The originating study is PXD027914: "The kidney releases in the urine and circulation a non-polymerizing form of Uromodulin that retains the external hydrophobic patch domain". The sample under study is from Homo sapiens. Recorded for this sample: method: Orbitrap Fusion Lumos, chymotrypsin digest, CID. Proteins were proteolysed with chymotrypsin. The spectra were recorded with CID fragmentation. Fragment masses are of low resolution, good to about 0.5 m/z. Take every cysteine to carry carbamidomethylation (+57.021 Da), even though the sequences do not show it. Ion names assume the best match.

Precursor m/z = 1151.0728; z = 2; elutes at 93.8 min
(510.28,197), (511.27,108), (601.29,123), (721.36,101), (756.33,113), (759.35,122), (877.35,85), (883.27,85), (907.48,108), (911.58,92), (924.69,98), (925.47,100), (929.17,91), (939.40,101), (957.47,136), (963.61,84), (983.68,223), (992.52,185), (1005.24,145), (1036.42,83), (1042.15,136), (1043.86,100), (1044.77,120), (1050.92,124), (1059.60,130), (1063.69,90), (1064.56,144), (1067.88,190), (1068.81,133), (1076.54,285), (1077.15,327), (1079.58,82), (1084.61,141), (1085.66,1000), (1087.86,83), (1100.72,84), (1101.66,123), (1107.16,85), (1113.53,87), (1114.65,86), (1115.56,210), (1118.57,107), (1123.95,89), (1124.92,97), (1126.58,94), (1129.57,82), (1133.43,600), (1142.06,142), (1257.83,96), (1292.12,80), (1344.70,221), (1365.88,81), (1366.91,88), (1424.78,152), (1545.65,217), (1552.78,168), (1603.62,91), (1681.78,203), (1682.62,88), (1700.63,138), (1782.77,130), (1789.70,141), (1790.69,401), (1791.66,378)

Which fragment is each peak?
877.35: y7, 1118.57: y9, 1344.70: y11, 1545.65: y14, 1050.92: y19²⁺, 756.33: b7, 957.47: b10, 1424.78: b14, 1552.78: b15, 1681.78: b16, 1782.77: b17, 992.52: b19²⁺, 1085.66: b20²⁺, 939.40: b10-H2O, 1036.42: b11-H2O, 1142.06: parent-H2O²⁺, 1682.62: b16 M+1

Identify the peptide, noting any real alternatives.
SLAQEQVGGSPEKLQETSNWL - 0.99

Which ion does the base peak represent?
The signal at m/z 1085.66 corresponds to b20²⁺, namely the first 20 residues (SLAQEQVGGSPEKLQETSNW), charge 2+.

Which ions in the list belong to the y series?
y7, y9, y11, y14 and y19.

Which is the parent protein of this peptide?
Complement C4-A (C4A, P0C0L4), residues 1087 to 1107; it is shared, with other genes numbering 1.

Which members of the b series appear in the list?
b7, b10, b14, b15, b16, b17, b19 and b20.